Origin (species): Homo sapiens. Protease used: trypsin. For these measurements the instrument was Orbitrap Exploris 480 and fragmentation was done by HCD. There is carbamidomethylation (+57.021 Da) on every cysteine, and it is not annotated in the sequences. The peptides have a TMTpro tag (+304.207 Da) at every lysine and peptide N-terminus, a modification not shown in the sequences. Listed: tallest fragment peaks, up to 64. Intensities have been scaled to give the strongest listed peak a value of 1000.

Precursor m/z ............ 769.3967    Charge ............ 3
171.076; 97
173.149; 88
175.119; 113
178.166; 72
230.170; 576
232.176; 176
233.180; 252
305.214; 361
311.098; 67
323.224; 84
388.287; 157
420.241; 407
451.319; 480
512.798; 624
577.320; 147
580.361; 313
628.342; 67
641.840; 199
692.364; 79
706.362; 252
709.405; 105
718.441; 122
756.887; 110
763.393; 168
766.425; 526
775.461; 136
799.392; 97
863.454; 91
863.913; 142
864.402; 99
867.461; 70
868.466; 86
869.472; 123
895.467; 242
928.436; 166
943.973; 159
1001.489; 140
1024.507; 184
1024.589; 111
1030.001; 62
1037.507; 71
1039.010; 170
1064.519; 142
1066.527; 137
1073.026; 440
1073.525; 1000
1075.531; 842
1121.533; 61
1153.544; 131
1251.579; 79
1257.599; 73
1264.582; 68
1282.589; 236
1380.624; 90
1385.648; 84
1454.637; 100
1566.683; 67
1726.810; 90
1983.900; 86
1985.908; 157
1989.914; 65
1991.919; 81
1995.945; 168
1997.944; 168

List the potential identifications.
DKGDEEEEGEEK
Confidence: high

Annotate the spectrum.
451.319 -> y1, 580.361 -> y2, 709.405 -> y3, 766.425 -> y4, 895.467 -> y5, 1024.507 -> y6, 1153.544 -> y7, 1282.589 -> y8, 1454.637 -> y10, 943.973 -> y11++, 420.241 -> b1, 1024.589 -> b4, 512.798 -> b4++, 577.320 -> b5++, 641.840 -> b6++, 706.362 -> b7++, 799.392 -> b9++, 1726.810 -> b10, 863.913 -> b10++, 928.436 -> b11++, 1264.582 -> y8-H2O, 763.393 -> precursor-H2O+++, 305.214 -> cleaved tag

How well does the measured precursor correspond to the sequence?
Expected m/z 769.3987; deviation -2.6 ppm.